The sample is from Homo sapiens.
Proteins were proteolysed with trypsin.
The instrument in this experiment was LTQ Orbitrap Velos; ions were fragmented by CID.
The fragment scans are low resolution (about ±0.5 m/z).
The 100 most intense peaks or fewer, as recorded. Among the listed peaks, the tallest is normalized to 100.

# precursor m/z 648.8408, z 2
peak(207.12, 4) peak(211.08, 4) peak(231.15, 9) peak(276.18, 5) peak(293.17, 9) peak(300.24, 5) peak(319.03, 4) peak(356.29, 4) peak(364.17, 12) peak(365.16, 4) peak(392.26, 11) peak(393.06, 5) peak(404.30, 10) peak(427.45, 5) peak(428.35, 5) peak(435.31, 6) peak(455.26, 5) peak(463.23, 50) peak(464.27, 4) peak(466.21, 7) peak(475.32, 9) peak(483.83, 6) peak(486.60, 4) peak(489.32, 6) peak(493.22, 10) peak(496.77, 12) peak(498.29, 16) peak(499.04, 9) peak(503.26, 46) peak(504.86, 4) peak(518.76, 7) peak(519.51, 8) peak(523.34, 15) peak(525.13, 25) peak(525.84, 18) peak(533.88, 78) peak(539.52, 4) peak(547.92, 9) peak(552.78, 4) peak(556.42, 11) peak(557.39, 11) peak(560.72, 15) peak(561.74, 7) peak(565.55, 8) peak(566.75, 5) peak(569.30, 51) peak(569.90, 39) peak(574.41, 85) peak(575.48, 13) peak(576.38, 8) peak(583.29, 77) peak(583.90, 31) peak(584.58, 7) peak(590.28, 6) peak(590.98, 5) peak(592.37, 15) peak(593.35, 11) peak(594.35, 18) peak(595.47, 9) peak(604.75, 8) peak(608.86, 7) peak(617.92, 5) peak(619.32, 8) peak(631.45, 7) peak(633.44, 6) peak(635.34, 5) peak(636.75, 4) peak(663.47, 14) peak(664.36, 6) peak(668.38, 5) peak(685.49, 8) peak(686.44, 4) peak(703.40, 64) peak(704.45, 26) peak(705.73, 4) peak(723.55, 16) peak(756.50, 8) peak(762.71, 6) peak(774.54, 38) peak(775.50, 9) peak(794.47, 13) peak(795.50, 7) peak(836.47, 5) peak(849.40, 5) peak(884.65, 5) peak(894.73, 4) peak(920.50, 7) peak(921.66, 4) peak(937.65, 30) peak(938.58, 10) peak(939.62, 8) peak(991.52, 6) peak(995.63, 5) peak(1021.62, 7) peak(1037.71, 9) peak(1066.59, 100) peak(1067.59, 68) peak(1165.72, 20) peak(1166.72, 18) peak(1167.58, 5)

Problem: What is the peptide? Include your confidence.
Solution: {"FKQVAEAYEVL": "almost certain, 99%"}

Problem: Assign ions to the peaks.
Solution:
y2+	231.15
b2+	276.18
b3+	404.30
a4+	475.32
b4+	503.26
y4+	523.34
b9++	533.88
b5-H2O+	556.42
b5+	574.41
b5+ isotope	575.48
b10++	583.29
y5+	594.35
y5+ isotope	595.47
b6-H2O+	685.49
b6+	703.40
b6+ isotope	704.45
y6+	723.55
b7-H2O+	756.50
b7+	774.54
b7+ isotope	775.50
y7+	794.47
y7+ isotope	795.50
b8-NH3+	920.50
b8-NH3+ isotope	921.66
b8+	937.65
b8+ isotope	938.58
y9+	1021.62
b9+	1066.59
b9+ isotope	1067.59
b10+	1165.72
b10+ isotope	1166.72

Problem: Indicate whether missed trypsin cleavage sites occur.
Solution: After K2; 1 in total.

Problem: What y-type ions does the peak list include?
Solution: y2, y4, y5, y6, y7 and y9.

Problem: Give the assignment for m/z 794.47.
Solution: The ion observed at m/z 794.47 is y7+. It represents the last 7 residues (AEAYEVL), charge 1+.